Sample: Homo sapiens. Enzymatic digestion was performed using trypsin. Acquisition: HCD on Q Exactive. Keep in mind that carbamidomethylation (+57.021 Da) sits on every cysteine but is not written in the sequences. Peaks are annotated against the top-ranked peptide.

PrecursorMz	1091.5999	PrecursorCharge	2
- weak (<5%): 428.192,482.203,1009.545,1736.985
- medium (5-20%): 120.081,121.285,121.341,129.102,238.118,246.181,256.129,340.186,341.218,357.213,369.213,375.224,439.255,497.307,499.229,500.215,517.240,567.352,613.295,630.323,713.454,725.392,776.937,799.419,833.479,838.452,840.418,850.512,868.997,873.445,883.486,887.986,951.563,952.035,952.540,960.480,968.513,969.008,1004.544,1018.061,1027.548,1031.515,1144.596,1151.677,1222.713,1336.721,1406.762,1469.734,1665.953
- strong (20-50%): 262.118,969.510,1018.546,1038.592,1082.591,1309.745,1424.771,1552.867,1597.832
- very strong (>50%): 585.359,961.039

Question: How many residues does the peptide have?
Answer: Residue count: 20.

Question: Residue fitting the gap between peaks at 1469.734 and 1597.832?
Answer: Subtraction gives 128.098, which matches the residue mass of lysine (K) (128.095).

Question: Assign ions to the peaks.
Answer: {"y2": 246.181, "y3": 375.224, "y5": 585.359, "y6": 713.454, "y7": 850.512, "y8": 951.563, "y9": 1038.592, "y10": 1151.677, "y11": 1222.713, "y12": 1309.745, "y13": 1424.771, "y14": 1552.867, "y14^2+": 776.937, "y15": 1665.953, "y15^2+": 833.479, "y16": 1736.985, "y16^2+": 868.997, "y18^2+": 961.039, "y19^2+": 1018.061, "b2": 262.118, "b5": 517.240, "b6": 630.323, "b8": 873.445, "b9": 960.480, "b10": 1031.515, "b11": 1144.596, "b14": 1469.734, "b15": 1597.832, "b15^2+": 799.419, "b18^2+": 969.008, "b19^2+": 1018.546, "y1-18": 129.102, "y3-18": 357.213, "y5-18": 567.352, "y13-18": 1406.762, "y18-18^2+": 952.035, "b4-18": 428.192, "b5-18": 499.229, "b5-17": 500.215, "b6-17": 613.295, "b19-18^2+": 1009.545, "prec-18^2+": 1082.591, "int PSA-18": 238.118, "int PSA": 256.129, "int PIE": 340.186, "int PSAL": 369.213, "int PIEV": 439.255, "int PSALK": 497.307, "F immonium": 120.081, "y18-18^2+ isotope": 952.540, "b18^2+ isotope": 969.510}

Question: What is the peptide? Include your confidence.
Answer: FNPSALKDSALSTHKPIEVK
Probability correct: 99%

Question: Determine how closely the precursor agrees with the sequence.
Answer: With a calculated m/z of 1091.5970, the error comes to +2.7 ppm.